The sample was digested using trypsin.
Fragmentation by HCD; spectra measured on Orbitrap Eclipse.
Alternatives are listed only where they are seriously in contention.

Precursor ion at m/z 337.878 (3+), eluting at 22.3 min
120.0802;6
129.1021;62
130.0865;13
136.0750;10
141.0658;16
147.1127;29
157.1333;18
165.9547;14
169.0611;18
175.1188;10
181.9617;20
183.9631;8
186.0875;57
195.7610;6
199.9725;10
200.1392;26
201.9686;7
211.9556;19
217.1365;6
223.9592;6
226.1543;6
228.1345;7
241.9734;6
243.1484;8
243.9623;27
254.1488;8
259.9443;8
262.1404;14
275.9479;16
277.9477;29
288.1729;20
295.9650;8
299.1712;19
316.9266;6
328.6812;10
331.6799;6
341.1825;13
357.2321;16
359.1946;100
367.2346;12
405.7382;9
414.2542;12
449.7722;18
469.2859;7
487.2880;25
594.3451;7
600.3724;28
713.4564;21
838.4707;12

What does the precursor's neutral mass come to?
Neutral mass: 1010.612 Da; formula: (m/z − 1.00728) × 3.

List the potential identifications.
#1 IANLLKPDK (prob. 99%)

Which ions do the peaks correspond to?
mz,ion
359.1946,y(3)+
129.1021,y(1)-H2O+
186.0875,int AN
147.1127,y(1)+
600.3724,y(5)+
200.1392,int NL-CO
487.2880,y(4)+
713.4564,y(6)+
299.1712,b(3)+
449.7722,y(8)++
157.1333,a(2)+
357.2321,y(6)++
262.1404,y(2)+
130.0865,y(1)-NH3+
341.1825,y(3)-H2O+
414.2542,y(7)++
367.2346,b(7)-NH3++
405.7382,y(7)-NH3++
228.1345,int NL
226.1543,int KP

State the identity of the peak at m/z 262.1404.
At m/z 262.1404: y(2)+, corresponding to the last 2 residues (DK), charge 1+.

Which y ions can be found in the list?
y1, y2, y3, y4, y5, y6, y7 and y8.